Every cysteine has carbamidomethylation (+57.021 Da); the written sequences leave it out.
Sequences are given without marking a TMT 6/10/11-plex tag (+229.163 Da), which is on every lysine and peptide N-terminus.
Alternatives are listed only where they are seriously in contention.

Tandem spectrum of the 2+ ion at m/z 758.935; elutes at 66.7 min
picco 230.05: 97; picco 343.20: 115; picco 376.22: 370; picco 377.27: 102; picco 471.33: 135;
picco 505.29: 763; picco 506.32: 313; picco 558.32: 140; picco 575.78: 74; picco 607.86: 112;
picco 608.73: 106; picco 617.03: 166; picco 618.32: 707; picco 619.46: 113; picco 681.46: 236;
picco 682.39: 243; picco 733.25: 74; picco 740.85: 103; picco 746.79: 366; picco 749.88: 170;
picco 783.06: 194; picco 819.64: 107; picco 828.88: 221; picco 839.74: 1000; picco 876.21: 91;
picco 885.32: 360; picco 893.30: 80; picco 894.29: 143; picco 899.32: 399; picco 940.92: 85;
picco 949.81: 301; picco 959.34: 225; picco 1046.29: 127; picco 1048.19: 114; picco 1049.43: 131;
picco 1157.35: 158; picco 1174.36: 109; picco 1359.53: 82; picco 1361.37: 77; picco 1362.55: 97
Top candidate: IQSPEDLEK
Confidence: very high, 99%
Next best: none in contention
Modifications: only the fixed ones | Molecular formula: C61[13C]8H115N13[15N]2O22 | Backbone bonds with an ion: 7 of 8 | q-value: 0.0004 | Measured neutral mass: 1515.855 Da | Specificity: one end was not made by the enzyme | Stretches of unproven order: P4-E5
Matched peaks: 343.20 -> b1 | 376.22 -> y1 | 377.27 -> y1 M+1 | 471.33 -> b2 | 505.29 -> y2 | 506.32 -> y2 M+1 | 558.32 -> b3 | 618.32 -> y3 | 619.46 -> y3 M+1 | 733.25 -> y4 | 749.88 -> precursor-18(2+) | 899.32 -> b6 | 959.34 -> y6

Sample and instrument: Source species: Mus musculus. The sample: material: jejunal tissue. Digestion protease: trypsin. The peptide ions were fragmented by CID; the mass spectrometer was Orbitrap Fusion Lumos. Fragment tolerance: 0.5 m/z.